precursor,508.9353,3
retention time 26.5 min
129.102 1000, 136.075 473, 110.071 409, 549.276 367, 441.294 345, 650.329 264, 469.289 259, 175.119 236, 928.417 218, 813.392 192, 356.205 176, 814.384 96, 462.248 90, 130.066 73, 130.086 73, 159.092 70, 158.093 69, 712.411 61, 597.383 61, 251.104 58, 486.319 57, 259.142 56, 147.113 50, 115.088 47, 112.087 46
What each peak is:
y1 +R: 175.119
y3 +WT: 462.248
y4 +S: 549.276
y5 +T: 650.329
y6 +Y: 813.392
y7 +D: 928.417
b3 +RAQ: 356.205
b4 +L: 469.289
b5 +K: 597.383
b6 +D: 712.411
y1-NH3: 158.093
y2-NH3: 259.142
a4: 441.294
imm R-NH3: 112.087
imm Y: 136.075
imm W: 159.092
Likeliest peptide: RAQLKDYTSWTR
Probability correct: 0.99
Modifications: none
Calculated monoisotopic mass: 1523.7845 Da
Mass error: -0.3 ppm
Share of listed intensity explained: 62%
Bonds covered: 8 of 11
Order not fixed by the main ion series: R1-Q3, W10-T11

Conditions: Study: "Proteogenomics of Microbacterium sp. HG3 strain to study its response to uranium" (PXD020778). Species sampled: Microbacterium sp. Sample details: strain: HG3. Peptides were generated by digestion with trypsin. Which instrument? Q Exactive HF.